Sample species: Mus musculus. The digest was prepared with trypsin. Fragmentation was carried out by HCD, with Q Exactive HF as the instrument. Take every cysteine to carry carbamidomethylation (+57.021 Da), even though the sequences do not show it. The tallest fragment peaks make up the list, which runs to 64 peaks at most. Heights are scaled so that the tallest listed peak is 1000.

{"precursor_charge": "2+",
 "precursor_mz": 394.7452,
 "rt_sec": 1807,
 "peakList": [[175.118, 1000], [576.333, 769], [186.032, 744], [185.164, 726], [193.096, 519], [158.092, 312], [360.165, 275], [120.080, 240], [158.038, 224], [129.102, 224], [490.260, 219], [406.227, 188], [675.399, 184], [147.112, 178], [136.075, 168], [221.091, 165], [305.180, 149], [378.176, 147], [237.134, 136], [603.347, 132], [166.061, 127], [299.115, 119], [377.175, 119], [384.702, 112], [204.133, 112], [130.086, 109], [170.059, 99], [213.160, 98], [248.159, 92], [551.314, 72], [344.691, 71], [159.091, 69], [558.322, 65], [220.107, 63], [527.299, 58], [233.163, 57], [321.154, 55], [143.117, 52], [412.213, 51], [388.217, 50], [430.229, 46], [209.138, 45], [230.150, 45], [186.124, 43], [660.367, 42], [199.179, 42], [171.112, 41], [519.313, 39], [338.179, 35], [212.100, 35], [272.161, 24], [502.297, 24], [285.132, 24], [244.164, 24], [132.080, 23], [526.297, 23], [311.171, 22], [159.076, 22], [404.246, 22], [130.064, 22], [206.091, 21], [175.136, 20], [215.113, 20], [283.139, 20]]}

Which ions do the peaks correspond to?
y1 (147.112), y2 (248.159), y3 (305.180), y4 (406.227), y5 (519.313), y6 (576.333), y7 (675.399), b2 (213.160), y1-18 (129.102), y1-17 (130.086), y2-18 (230.150), y4-18 (388.217), y6-18 (558.322), a2 (185.164), GLT internal (272.161)

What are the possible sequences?
LVGLTGTK (confidence 99%)

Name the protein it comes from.
Protein SCO1 homolog, mitochondrial (Sco1, Q5SUC9), residues 207 to 214.

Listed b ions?
b2.

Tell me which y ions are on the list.
y1, y2, y3, y4, y5, y6 and y7.

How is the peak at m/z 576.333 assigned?
m/z 576.333, ion y6, the last 6 residues (GLTGTK), charge 1+.